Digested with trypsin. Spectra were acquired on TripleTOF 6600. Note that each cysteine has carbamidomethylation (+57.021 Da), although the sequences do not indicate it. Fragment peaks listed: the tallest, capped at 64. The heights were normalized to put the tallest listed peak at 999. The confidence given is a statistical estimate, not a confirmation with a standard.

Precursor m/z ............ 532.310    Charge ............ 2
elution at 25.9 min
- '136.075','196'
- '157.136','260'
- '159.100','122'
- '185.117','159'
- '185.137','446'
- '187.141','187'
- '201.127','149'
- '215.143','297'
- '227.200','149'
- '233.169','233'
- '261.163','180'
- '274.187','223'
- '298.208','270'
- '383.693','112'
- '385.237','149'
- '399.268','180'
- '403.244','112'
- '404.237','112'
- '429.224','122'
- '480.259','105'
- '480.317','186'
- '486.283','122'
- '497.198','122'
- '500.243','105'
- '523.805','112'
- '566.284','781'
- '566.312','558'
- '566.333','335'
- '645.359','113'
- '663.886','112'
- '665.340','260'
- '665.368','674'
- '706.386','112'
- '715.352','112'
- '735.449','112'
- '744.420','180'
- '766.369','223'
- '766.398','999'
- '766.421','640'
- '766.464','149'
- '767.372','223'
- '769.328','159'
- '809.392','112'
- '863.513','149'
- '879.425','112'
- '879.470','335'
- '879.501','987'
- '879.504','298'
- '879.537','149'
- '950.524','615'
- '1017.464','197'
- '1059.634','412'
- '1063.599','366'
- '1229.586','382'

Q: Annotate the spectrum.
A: 274.19: y_2; 566.28: y_4; 665.37: y_5; 766.42: y_6; 879.50: y_7; 950.52: y_8; 298.21: b_3; 480.32: b_5-H2O; 157.14: a_2; 523.81: p-NH3^2; 136.08: imm Y

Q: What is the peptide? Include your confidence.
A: LAITVYEVR
Confidence in the match: confident, 99%

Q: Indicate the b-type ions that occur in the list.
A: b3.

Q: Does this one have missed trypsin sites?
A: No site was missed.

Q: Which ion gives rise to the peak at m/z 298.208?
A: m/z 298.208 is b_3: the first 3 residues (LAI), charge 1+.

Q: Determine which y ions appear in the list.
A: y2, y4, y5, y6, y7 and y8.